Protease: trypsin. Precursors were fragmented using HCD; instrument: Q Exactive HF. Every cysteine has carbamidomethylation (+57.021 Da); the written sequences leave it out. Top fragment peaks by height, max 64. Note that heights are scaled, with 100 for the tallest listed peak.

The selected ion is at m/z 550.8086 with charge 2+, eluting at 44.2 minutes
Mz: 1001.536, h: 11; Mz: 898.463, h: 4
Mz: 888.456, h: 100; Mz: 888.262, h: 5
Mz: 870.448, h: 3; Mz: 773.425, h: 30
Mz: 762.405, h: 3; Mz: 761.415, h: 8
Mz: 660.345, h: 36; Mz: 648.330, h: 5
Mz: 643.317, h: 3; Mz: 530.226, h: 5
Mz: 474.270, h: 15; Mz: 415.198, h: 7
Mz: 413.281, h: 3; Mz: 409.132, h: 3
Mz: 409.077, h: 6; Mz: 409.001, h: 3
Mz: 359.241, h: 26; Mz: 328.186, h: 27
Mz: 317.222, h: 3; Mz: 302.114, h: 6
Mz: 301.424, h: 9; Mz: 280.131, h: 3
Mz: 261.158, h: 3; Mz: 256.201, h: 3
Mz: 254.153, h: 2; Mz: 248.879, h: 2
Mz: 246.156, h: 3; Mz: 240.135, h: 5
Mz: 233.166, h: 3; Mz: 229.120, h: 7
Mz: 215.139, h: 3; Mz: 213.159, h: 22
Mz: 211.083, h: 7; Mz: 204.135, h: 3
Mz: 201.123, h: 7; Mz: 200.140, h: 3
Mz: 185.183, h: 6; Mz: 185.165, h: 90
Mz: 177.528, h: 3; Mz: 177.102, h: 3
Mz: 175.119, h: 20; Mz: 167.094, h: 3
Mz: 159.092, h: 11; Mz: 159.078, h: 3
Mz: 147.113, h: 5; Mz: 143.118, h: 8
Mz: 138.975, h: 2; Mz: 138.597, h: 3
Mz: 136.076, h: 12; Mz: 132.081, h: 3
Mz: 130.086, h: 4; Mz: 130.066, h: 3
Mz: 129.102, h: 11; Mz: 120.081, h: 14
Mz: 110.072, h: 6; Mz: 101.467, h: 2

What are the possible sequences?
{"VIDLWDLAR": 0.99}

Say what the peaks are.
immonium W = 159.09; y1+ = 175.12; a2+ = 185.17; internal ID-CO = 201.12; b2+ = 213.16; internal ID = 229.12; y2+ = 246.16; internal WD = 302.11; b3+ = 328.19; y3+ = 359.24; internal DLW = 415.20; y4+ = 474.27; internal DLWD = 530.23; y5-NH3+ = 643.32; y5+ = 660.35; y6+ = 773.43; y7-H2O+ = 870.45; y7+ = 888.46; y8+ = 1001.54

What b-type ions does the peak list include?
b2 and b3.

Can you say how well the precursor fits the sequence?
We calculate m/z 550.8086, so the error is 0.0 ppm.

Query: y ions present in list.
y1, y2, y3, y4, y5, y6, y7 and y8.

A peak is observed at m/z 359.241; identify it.
For m/z 359.241, the assignment is y3+: the last 3 residues (LAR), charge 1+.